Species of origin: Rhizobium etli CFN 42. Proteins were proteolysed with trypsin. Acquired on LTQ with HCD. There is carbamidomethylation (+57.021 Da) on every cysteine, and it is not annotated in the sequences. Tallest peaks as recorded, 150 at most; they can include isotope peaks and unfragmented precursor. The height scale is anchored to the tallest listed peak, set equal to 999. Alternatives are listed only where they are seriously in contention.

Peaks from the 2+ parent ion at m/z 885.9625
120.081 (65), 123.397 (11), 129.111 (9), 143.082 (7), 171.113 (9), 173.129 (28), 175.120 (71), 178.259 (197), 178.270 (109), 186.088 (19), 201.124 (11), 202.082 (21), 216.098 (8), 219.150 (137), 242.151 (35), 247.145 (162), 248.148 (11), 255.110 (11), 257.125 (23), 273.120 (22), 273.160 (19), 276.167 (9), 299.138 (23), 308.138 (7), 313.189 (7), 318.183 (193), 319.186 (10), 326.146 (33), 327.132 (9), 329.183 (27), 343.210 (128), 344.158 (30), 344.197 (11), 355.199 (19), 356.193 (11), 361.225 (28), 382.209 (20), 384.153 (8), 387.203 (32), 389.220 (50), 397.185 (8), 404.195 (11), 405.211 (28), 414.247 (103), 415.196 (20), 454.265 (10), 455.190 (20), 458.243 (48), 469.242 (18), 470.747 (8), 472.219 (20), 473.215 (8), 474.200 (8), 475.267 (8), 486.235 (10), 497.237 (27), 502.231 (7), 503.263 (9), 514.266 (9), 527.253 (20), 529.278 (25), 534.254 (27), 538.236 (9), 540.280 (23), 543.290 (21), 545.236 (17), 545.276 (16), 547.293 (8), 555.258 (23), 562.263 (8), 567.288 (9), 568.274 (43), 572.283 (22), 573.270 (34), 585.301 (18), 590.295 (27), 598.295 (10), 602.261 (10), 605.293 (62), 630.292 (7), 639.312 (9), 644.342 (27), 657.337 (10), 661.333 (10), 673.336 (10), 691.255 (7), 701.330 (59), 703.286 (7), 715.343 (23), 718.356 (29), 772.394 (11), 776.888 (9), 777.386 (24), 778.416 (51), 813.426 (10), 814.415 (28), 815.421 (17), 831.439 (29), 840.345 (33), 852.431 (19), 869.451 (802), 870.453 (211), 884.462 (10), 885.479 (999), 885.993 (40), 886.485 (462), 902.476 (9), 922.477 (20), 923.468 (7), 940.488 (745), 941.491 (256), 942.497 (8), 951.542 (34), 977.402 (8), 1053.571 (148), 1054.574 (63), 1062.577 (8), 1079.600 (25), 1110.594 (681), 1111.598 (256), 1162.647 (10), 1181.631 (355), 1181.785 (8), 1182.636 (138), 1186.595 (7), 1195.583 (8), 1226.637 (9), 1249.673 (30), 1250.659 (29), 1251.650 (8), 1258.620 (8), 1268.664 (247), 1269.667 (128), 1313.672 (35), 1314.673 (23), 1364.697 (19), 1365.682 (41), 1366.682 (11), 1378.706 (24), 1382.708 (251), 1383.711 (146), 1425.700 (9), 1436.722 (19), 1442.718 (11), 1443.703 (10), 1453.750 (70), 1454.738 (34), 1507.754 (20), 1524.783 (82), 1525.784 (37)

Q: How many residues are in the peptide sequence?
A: The peptide has 18 residues.

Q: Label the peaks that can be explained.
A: 175.12 [y1], 343.21 [y3], 414.25 [y4], 543.29 [y5], 644.34 [y6], 772.39 [y7], 869.45 [y8], 940.49 [y9], 470.75 [y9^2+], 1053.57 [y10], 1110.59 [y11], 1181.63 [y12], 1268.66 [y13], 1382.71 [y14], 1453.75 [y15], 1524.78 [y16], 247.15 [b2], 318.18 [b3], 389.22 [b4], 503.26 [b5], 590.30 [b6], 661.33 [b7], 718.36 [b8], 831.44 [b9], 902.48 [b10], 852.43 [y8-NH3], 922.48 [y9-H2O], 923.47 [y9-NH3], 547.29 [y11-NH3^2+], 1250.66 [y13-H2O], 1364.70 [y14-H2O], 1365.68 [y14-NH3], 1436.72 [y15-NH3], 486.24 [b5-NH3], 572.28 [b6-H2O], 573.27 [b6-NH3], 701.33 [b8-NH3], 813.43 [b9-H2O], 814.42 [b9-NH3], 1507.75 [b16-H2O], 219.15 [a2], 361.23 [a4], 475.27 [a5], 143.08 [AA internal], 171.11 [VA internal], 186.09 [AN internal], 202.08 [NS internal], 216.10 [SAG internal], 242.15 [VAA internal], 255.11 [ANS-H2O internal], 257.13 [AAN internal], 273.12 [ANS internal], 313.19 [AGIA internal], 329.18 [SAGI internal], 344.16 [AANS internal], 356.19 [VAAN internal], 120.08 [imm(F)], 248.15 [b2 iso1], 319.19 [b3 iso1], 815.42 [b9-NH3 iso1], 870.45 [y8 iso1], 941.49 [y9 iso1], 942.50 [y9 iso2], 1054.57 [y10 iso1], 1111.60 [y11 iso1], 1182.64 [y12 iso1], 1269.67 [y13 iso1], 1366.68 [y14-NH3 iso1], 1383.71 [y14 iso1], 1525.78 [y16 iso1]

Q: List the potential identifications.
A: FVAANSAGIAPQTEAPAR (99%)